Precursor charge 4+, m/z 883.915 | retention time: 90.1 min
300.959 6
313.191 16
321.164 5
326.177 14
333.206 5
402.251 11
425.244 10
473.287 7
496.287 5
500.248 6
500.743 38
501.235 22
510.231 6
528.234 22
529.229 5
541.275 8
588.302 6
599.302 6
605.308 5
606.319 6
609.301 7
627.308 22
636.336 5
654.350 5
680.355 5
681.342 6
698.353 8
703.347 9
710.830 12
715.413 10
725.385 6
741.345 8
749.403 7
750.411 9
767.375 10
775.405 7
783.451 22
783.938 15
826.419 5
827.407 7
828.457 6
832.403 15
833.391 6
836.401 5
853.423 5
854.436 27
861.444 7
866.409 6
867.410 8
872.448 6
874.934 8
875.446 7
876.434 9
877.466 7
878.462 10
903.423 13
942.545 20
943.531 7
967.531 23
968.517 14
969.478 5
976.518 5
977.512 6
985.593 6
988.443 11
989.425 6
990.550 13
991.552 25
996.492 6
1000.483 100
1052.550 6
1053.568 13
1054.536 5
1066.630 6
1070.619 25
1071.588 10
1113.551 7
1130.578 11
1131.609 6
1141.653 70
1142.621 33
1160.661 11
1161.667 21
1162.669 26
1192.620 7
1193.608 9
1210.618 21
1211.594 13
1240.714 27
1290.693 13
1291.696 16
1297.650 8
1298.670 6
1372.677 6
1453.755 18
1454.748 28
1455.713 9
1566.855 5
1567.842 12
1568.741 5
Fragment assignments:
y4+	473.29
y5+ +D	588.30
y6+ +D	703.35
y8+ +AE	903.42
y9+ +P	1000.48
y9++	500.74
y10+ +L	1113.55
y11+ +P	1210.62
y12+ +S	1297.65
b5+	541.28
b6+ +I	654.35
b7+ +A	725.39
b8+ +E	854.44
b9+ +I	967.53
b10+ +Y	1130.58
b12+ +NQ	1372.68
y11-H2O+	1192.62
y11-NH3+	1193.61
b6-H2O+	636.34
b8-H2O+	836.40
Top candidate: IPQDSIAEIYNQC(+57.02)EEQGMESPLPAEDDNAIR [0.90]
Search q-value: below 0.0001 | Source protein: Nuclear pore complex protein Nup107 (NUP107, P57740) | Species: Homo sapiens | Observed mass: 3531.631 Da

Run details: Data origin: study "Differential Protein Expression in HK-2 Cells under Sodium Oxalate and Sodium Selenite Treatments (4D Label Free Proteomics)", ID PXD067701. The sample was obtained from Homo sapiens. Recorded for this sample: strain: HK-2; material: cells. enzyme=trypsin. Tandem mass spectra were obtained on Q Exactive by means of HCD fragmentation.